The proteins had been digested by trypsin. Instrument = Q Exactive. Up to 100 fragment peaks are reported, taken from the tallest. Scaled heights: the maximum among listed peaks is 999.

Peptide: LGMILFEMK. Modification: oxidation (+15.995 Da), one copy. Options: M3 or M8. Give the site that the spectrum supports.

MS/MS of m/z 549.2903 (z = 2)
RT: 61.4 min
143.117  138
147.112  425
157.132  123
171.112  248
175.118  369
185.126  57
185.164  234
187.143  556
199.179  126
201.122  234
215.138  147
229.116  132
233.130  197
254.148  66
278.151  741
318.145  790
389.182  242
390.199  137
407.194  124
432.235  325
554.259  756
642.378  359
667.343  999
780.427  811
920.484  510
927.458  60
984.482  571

The site that agrees with b3 at 318.145, y5 at 667.343 and y6 at 780.427 is M3 and not M8. The modification resides on M3; written in full, LGM[+15.9949]ILFEMK.

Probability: 0.99
Fragment annotation: 667.34 y5 | 780.43 y6 | 318.15 b3 | 554.26 y4 | 278.15 y2 | 984.48 y8 | 920.48 y8-CH4SO | 147.11 y1 | 171.11 b2 | 389.18 y3-H2O | 143.12 a2 | 390.20 LFE internal | 407.19 y3 | 254.15 b3-CH4SO | 927.46 y7